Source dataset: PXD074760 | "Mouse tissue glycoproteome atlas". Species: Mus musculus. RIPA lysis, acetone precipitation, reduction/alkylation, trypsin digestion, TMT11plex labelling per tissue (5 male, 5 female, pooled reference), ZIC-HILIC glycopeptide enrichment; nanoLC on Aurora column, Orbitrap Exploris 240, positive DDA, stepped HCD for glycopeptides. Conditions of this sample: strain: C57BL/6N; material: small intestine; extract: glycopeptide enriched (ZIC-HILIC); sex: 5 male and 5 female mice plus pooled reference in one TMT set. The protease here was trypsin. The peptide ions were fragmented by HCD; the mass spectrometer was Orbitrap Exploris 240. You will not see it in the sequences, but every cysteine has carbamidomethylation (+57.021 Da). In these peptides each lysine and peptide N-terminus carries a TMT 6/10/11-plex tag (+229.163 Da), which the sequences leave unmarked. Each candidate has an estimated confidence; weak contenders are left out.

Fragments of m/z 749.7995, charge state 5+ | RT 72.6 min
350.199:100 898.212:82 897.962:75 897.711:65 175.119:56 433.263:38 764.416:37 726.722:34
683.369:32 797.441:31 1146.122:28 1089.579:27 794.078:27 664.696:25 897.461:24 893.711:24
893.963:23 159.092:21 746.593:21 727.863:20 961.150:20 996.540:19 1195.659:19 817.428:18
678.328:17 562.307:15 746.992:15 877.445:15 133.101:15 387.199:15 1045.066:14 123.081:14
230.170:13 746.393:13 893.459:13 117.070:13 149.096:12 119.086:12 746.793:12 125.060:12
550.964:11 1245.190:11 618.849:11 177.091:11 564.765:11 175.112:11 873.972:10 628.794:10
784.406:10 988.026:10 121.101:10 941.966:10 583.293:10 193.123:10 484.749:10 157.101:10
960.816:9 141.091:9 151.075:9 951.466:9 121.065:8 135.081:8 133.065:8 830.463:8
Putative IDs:
* KYDEELEERLVEWIVVQCGPDVGRPDR - 99%
PTMs: only the fixed ones; Theoretical neutral mass: 3743.9347 Da; Intensity explained: 64%; Bond coverage: 16 of 26; Protein: Transgelin (Tagln, P37804); Organism: Mus musculus; Observed mass: 3743.961 Da; Residues whose order the peaks leave open: K1-D3, E8-R9, L10-V11, G19-D21, V22-R24, P25-D26
Peak labels: 159.092 W immonium, 175.119 y1, 230.170 tag ion, 350.199 y6 2+, 387.199 y3, 433.263 b3 2+, 484.749 y9 2+, 550.964 b9 3+, 562.307 b5 2+, 564.765 y10 2+, 583.293 y5-NH3, 618.849 b6 2+, 628.794 y11 2+, 664.696 b12 3+, 678.328 y12 2+, 683.369 b7 2+, 726.722 b13 3+, 727.863 y13 2+, 746.393 precursor-NH3 5+, 746.593 precursor-NH3 5+ isotope, 746.793 precursor-NH3 5+ 2nd isotope, 746.992 precursor-NH3 5+ 3rd isotope, 764.416 b14 3+, 784.406 y14 2+, 794.078 y20 3+, 797.441 b15 3+, 817.428 b9-NH3 2+, 830.463 b16 3+, 873.972 b10-NH3 2+, 877.445 y15 2+, 893.459 y8-H2O, 941.966 y16 2+, 951.466 y9-NH3, 960.816 y24 3+, 961.150 y24 3+ isotope, 988.026 b12-NH3 2+, 996.540 b12 2+, 1089.579 b13 2+, 1146.122 b14 2+, 1195.659 b15 2+, 1245.190 b16 2+